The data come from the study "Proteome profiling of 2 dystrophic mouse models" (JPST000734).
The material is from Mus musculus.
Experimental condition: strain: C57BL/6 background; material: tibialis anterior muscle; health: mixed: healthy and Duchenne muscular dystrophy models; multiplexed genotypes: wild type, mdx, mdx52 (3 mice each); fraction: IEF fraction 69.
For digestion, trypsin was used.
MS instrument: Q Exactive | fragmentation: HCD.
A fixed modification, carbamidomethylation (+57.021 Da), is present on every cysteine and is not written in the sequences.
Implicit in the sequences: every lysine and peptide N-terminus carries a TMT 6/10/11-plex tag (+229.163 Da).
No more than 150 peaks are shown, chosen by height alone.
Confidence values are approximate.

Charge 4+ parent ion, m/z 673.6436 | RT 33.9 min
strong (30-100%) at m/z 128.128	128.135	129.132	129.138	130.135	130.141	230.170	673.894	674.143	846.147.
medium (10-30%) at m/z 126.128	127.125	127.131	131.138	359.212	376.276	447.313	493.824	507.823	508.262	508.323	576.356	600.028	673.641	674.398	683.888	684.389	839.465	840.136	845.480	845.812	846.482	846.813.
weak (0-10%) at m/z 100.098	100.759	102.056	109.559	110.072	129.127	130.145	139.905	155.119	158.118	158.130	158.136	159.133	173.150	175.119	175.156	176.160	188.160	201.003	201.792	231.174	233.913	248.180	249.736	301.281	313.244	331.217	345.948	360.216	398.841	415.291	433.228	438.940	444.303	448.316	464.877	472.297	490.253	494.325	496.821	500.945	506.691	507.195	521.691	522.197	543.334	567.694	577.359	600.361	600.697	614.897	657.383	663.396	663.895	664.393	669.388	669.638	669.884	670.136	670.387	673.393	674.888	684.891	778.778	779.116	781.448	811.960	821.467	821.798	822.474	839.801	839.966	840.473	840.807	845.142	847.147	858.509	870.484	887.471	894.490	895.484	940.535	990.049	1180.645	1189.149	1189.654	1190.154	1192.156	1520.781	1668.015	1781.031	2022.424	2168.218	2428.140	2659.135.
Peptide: EIANKPVDKDNGFEAK
ID confidence: secure
Chemical formula: C109[13C]16H203N25[15N]4O35 | Calculated mass: 2690.5415 Da | Explained intensity: 73% | Cleavages seen: 10 of 15 | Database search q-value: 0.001 | From protein: Protein prune homolog 2 (Prune2, Q52KR3) | Protein positions: 981-996 | Measured neutral mass: 2690.545 Da | Order not shown by the fragments: P6-D8, K9-D10, N11-F13
Labelled peaks:
* 129.132 = tag reporter
* 129.138 = tag reporter
* 130.135 = tag reporter
* 128.128 = tag reporter
* 230.170 = whole tag
* 130.141 = tag reporter
* 128.135 = tag reporter
* 674.143 = prec^4+2i
* 673.894 = prec^4+i
* 674.398 = prec^4+3i
* 131.138 = tag reporter
* 673.641 = prec^4
* 447.313 = y2
* 684.389 = y8^2+i
* 683.888 = y8^2
* 127.125 = tag reporter
* 127.131 = tag reporter
* 839.465 = y11^2
* 359.212 = b1
* 376.276 = y1
* 507.823 = b5^2
* 126.128 = tag reporter
* 600.028 = b10^3
* 576.356 = y3
* 508.323 = b5^2+i
* 894.490 = y6
* 600.361 = b10^3+i
* 839.966 = y11^2+i
* 669.388 = prec-NH3^4
* 663.895 = b8^2+i
* 840.473 = y11^2+2i
* 663.396 = b8^2
* 231.174 = whole tag+i
* 600.697 = b10^3+2i
* 472.297 = b2
* 657.383 = b4
* 669.638 = prec-NH3^4+i
* 684.891 = y8^2+2i
* 543.334 = b3
* 670.136 = prec-NH3^4+3i
* 444.303 = a2
* 360.216 = b1+i
* 448.316 = y2+i
* 102.056 = immonium E
* 1781.031 = b10-NH3
* 664.393 = b8^2+2i
* 129.127 = tag reporter
* 331.217 = a1
* 577.359 = y3+i
* 669.884 = prec-NH3^4+2i
* 130.145 = tag reporter